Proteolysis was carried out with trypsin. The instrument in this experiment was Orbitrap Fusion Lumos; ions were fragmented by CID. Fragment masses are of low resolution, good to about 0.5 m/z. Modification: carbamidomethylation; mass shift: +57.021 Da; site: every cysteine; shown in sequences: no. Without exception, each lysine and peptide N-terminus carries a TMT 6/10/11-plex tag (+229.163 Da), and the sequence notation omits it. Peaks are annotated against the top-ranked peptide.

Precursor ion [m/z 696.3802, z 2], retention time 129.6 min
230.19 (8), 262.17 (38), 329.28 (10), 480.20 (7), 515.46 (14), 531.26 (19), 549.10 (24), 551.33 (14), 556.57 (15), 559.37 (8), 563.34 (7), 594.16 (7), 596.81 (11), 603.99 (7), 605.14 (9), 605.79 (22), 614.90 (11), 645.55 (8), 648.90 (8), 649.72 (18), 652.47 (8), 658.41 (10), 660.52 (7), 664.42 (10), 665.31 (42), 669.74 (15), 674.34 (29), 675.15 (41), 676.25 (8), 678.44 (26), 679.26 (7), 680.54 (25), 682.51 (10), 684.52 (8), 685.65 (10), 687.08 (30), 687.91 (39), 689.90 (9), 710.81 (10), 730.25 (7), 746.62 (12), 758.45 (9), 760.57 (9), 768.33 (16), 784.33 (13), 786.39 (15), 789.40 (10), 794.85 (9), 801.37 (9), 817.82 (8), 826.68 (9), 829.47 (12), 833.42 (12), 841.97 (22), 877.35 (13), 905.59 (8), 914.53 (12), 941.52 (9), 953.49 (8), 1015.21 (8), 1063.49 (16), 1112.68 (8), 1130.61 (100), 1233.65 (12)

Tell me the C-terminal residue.
Arginine [R].

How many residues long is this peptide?
Length: 10 residues.

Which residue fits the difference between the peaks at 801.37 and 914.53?
Gap of 113.16 observed, consistent with residue mass 113.08 for leucine or isoleucine (L/I).

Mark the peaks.
- y2, 262.17
- b1, 329.28
- a3, 531.26
- b3, 559.37
- a4, 660.52
- b5, 801.37
- y7, 833.42
- b6, 914.53
- y9, 1063.49
- b8-H2O, 1112.68
- b8, 1130.61

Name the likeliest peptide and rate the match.
VTEELLTDSR
Confidence: 0.98
Competing matches: -

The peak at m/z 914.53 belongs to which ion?
You are looking at b6 at m/z 914.53, which corresponds to the first 6 residues (VTEELL), charge 1+.